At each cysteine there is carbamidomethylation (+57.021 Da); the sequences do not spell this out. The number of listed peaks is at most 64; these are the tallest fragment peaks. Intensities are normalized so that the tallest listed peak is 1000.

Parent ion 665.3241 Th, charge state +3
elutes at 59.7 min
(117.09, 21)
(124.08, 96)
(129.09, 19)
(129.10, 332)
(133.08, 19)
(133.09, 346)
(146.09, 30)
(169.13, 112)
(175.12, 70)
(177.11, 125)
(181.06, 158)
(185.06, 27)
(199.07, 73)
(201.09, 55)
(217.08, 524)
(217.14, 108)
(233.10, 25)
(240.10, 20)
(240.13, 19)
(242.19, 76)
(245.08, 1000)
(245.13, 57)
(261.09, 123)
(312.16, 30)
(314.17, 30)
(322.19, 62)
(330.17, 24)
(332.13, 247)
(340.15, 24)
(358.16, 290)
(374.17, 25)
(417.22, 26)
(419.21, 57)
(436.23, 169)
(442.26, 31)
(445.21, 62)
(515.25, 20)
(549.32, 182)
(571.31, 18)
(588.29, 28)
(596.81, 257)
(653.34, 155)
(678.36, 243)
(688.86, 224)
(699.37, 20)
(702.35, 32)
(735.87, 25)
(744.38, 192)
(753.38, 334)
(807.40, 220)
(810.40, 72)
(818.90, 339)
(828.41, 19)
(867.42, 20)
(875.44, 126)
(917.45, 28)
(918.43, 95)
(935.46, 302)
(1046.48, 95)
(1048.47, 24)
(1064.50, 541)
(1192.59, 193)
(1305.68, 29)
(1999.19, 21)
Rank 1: DELMEALKEQEEINFR, probability 99%
Monoisotopic mass: 1992.9463 Da
Explained intensity: 80%
Bond coverage: 14 of 15
Source protein: Rab11 family-interacting protein 4 (RAB11FIP4, Q86YS3)
Protein positions: 598-613
Explained peaks:
(117.09, 21) = ?
(124.08, 96) = ?
(129.09, 19) = ?
(129.10, 332) = ?
(133.08, 19) = ?
(133.09, 346) = ?
(146.09, 30) = ?
(169.13, 112) = ?
(175.12, 70) = y1
(177.11, 125) = ?
(181.06, 158) = ?
(185.06, 27) = ?
(199.07, 73) = ?
(201.09, 55) = internal EA
(217.08, 524) = a2
(217.14, 108) = internal LM-CO
(233.10, 25) = internal ME-CO
(240.10, 20) = ?
(240.13, 19) = ?
(242.19, 76) = internal LK
(245.08, 1000) = b2
(245.13, 57) = internal LM
(261.09, 123) = internal ME
(312.16, 30) = ?
(314.17, 30) = internal EAL
(322.19, 62) = y2
(330.17, 24) = a3
(332.13, 247) = internal MEA
(340.15, 24) = b3-H2O
(358.16, 290) = b3
(374.17, 25) = internal ELM
(417.22, 26) = ?
(419.21, 57) = y3-NH3
(436.23, 169) = y3
(442.26, 31) = internal EALK
(445.21, 62) = internal LMEA
(515.25, 20) = internal KEQE
(549.32, 182) = y4
(571.31, 18) = ?
(588.29, 28) = y9-NH3^2
(596.81, 257) = y9^2
(653.34, 155) = y10^2
(678.36, 243) = y5
(688.86, 224) = y11^2
(699.37, 20) = ?
(702.35, 32) = ?
(735.87, 25) = ?
(744.38, 192) = y12-H2O^2
(753.38, 334) = y12^2
(807.40, 220) = y6
(810.40, 72) = y13-NH3^2
(818.90, 339) = y13^2
(828.41, 19) = ?
(867.42, 20) = ?
(875.44, 126) = y14^2
(917.45, 28) = y7-H2O
(918.43, 95) = y7-NH3
(935.46, 302) = y7
(1046.48, 95) = y8-H2O
(1048.47, 24) = ?
(1064.50, 541) = y8
(1192.59, 193) = y9
(1305.68, 29) = y10
(1999.19, 21) = ?

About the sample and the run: The sample was prepared from Homo sapiens. For digestion, trypsin was used. The technique used to fragment the peptides was HCD.